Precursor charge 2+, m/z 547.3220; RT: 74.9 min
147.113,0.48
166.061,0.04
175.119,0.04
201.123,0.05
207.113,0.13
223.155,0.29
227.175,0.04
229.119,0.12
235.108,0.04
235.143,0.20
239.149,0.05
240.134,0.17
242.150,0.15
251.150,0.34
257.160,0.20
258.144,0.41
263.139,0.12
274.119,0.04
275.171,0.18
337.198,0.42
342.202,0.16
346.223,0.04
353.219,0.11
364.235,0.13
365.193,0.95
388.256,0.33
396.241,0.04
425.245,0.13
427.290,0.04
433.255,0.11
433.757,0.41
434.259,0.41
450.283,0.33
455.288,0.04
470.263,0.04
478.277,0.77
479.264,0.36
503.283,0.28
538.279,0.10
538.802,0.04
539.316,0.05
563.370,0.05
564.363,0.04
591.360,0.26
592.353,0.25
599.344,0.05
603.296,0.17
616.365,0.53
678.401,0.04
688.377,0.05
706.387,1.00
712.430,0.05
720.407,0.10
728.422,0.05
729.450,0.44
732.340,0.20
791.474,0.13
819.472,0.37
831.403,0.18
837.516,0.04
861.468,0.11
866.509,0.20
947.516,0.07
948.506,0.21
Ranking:
1. GGIHIIDLQK | 99%
Molecular formula: C49H84N14O14
Calculated monoisotopic mass: 1092.6291 Da
Error: +0.3 ppm
Explained intensity: 79%
Backbone bonds with an ion: 7 of 9
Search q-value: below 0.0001
Source protein: Small ribosomal subunit protein uS2 (rpsB, Q6MGY6)
Fragment matches:
* 706.387 = b7
* 365.193 = b4
* 478.277 = b5
* 616.365 = y5
* 147.113 = y1
* 729.450 = y6
* 337.198 = a4
* 258.144 = y2-NH3
* 434.259 = y7++ isotope
* 433.757 = y7++
* 819.472 = b8
* 479.264 = internal HIID
* 251.150 = internal IH
* 450.283 = a5
* 388.256 = y3
* 223.155 = internal IH-CO
* 503.283 = y4
* 591.360 = b6
* 866.509 = y7
* 257.160 = y2-H2O
* 275.171 = y2
* 342.202 = internal IID
* 242.150 = internal LQ
* 364.235 = internal IHI
* 425.245 = y7-NH3++
* 791.474 = a8
* 229.119 = internal ID
* 201.123 = internal ID-CO
* 599.344 = y5-NH3
* 712.430 = y6-NH3
* 688.377 = b7-H2O
* 563.370 = a6
* 538.802 = precursor-NH3++
* 227.175 = internal II
* 455.288 = internal IIDL
* 470.263 = internal IDLQ

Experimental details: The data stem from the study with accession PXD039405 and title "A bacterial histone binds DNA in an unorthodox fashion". Sample conditions: organism: Bdellovibrio bacteriovorus; material: cells; extract: whole cell extract; method: Q Exactive, HCD, 120 min gradient. Proteins were subjected to digestion with trypsin. Fragmented by HCD.